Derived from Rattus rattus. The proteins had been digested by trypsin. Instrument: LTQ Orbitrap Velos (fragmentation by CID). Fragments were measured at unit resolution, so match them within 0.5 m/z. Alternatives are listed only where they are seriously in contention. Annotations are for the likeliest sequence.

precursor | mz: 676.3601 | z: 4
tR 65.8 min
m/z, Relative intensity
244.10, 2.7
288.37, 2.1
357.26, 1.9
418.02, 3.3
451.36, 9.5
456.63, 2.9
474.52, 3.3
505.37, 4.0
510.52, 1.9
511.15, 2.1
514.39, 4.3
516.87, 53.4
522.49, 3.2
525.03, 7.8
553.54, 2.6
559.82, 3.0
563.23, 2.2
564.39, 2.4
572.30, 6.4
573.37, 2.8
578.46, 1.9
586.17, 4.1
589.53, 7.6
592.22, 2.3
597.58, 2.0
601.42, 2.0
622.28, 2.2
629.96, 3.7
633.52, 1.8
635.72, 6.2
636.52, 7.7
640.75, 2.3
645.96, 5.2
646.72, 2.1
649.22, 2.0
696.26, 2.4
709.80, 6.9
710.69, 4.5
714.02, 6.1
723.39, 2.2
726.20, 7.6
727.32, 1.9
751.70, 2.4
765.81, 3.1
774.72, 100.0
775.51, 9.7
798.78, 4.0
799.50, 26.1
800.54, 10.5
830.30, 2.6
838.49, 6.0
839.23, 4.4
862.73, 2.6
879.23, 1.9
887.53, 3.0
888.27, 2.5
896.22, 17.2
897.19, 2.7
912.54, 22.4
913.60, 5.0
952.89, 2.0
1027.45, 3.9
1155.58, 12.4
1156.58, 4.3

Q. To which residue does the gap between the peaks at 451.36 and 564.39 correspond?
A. The residue matching the gap of 113.03 is leucine or isoleucine (L/I), residue mass 113.08.

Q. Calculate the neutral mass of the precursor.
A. From (m/z − 1.00728) × 4 we get 2701.411 Da.

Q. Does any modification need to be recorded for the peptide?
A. Yes, it carries an iTRAQ 8-plex tag on the N-terminus, carbamidomethylation on C9 and an iTRAQ 8-plex tag on K17.

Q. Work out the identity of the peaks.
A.
  451.36 y1 +K[iTRAQ8plex]
  564.39 y2 +I
  645.96 y8++
  726.20 y9++ +C[Carbamidomethyl]
  774.72 y10++ +P
  516.87 y10+++
  896.22 y12++ +DQ
  636.52 b3 +[iTRAQ8plex]-TDD
  799.50 b4 +Y
  912.54 b5 +L
  1155.58 b7 +DQ
  800.54 b4 iso1
  913.60 b5 iso1
  1156.58 b7 iso1

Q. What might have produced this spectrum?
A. [iTRAQ8plex]-TDDYLDQPC[Carbamidomethyl]LETINRIK[iTRAQ8plex]
Certainty: secure, 99%

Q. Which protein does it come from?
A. Rab GDP dissociation inhibitor alpha (Gdi1, P50398, Rattus norvegicus), residues 194 to 210.